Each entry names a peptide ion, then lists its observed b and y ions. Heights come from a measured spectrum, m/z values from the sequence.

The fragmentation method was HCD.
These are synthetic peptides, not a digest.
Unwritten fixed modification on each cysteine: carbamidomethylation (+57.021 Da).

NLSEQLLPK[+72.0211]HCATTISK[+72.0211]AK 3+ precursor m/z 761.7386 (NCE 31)
147.113 <38> y1
218.150 <62> y2
228.134 <100> b2
315.166 <31> b3
360.219 <57> y6^2
418.266 <2> y3
505.298 <13> y4
548.306 <7> b9^2
572.267 <14> b5
594.806 <1> y10^2
618.382 <3> y5
696.851 <7> b11^2
719.430 <25> y6
732.369 <5> b12^2
743.390 <8> y12^2
820.477 <20> y7
889.959 <34> b15^2
891.515 <9> y8
985.025 <3> y16^2
1463.731 <3> b12

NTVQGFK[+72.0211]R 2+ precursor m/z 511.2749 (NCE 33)
175.119 <14> y1
216.098 <31> b2
290.166 <1> y4^2
315.166 <8> b3
354.195 <3> y5^2
375.235 <6> y2
403.730 <1> y6^2
424.219 <1> b7^2
443.225 <1> b4
500.246 <1> b5
522.303 <7> y3
579.325 <71> y4
707.383 <100> y5
806.452 <60> y6
907.500 <3> y7

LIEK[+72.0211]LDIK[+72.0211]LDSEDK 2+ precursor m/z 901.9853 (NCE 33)
147.113 <20> y1
227.175 <38> b2
262.140 <19> y2
356.218 <10> b3
391.182 <4> y3
478.214 <34> y4
556.334 <27> b4
593.241 <35> y5
669.418 <4> b5
706.325 <50> y6
724.380 <5> y11^2
784.445 <11> b6
906.441 <64> y7
1019.526 <38> y8
1134.552 <100> y9
1247.637 <82> y10
1447.753 <28> y11
1576.795 <30> y12

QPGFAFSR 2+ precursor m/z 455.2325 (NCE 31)
175.119 <43> y1
226.119 <8> b2
240.632 <1> y4^2
262.151 <35> y2
283.140 <1> b3
314.166 <3> y5^2
391.203 <10> y7^2
409.219 <66> y3
480.257 <100> y4
627.325 <10> y5
648.314 <2> b6
684.346 <84> y6
735.346 <4> b7
781.399 <6> y7

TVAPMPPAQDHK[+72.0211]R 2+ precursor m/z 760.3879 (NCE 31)
175.119 <20> y1
201.123 <30> b2
272.160 <19> b3
369.213 <5> b4
375.235 <1> y2
413.712 <3> y6^2
462.238 <11> y7^2
500.254 <1> b5
510.765 <100> y8^2
512.294 <5> y3
576.285 <4> y9^2
597.307 <17> b6
624.811 <10> y10^2
627.321 <2> y4
660.330 <6> y11^2
755.379 <4> y5
1020.522 <44> y8
1151.563 <3> y9
1248.615 <9> y10
1319.652 <3> y11

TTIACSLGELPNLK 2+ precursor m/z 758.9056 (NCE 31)
147.113 <22> y1
203.103 <37> b2
260.197 <16> y2
316.187 <25> b3
374.240 <6> y3
387.224 <19> b4
442.266 <6> y8^2
471.293 <100> y4
584.377 <19> y5
634.286 <3> b6
713.419 <11> y6
747.371 <4> b7
770.441 <44> y7
883.525 <15> y8
933.435 <4> b9
970.557 <29> y9
1046.519 <2> b10
1130.587 <27> y10
1201.625 <40> y11
1257.614 <3> b12
1314.709 <7> y12

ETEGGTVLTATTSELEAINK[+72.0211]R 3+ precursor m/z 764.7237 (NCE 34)
175.119 <42> y1
231.098 <9> b2
375.235 <10> y2
489.278 <64> y3
602.362 <55> y4
673.399 <100> y5
674.299 <7> b7
787.383 <5> b8
802.442 <88> y6
888.431 <4> b9
915.526 <61> y7
1044.568 <26> y8
1131.600 <37> y9
1232.648 <17> y10
1333.696 <10> y11
1404.733 <5> y12
1505.781 <6> y13

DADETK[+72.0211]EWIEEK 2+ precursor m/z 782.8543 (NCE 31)
147.113 <100> y1
187.071 <32> b2
276.155 <29> y2
302.098 <13> b3
405.198 <23> y3
431.141 <11> b4
518.282 <10> y4
524.217 <6> b8^2
532.189 <4> b5
632.309 <3> y9^2
645.280 <2> b10^2
704.361 <22> y5
732.305 <5> b6
833.404 <39> y6
861.347 <1> b7
1033.520 <15> y7
1047.427 <1> b8
1134.568 <37> y8
1160.511 <1> b9
1263.610 <10> y9
1378.637 <13> y10

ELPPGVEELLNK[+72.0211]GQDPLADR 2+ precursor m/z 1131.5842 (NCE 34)
175.119 <43> y1
243.134 <11> b2
290.146 <5> y2
361.183 <5> y3
571.320 <100> y5
686.347 <7> y6
722.372 <11> b7
871.427 <18> y8
961.995 <5> y17^2
1010.521 <15> y18^2
1071.543 <11> y9
1185.586 <12> y10
1298.670 <12> y11
1411.754 <5> y12
1669.839 <5> y14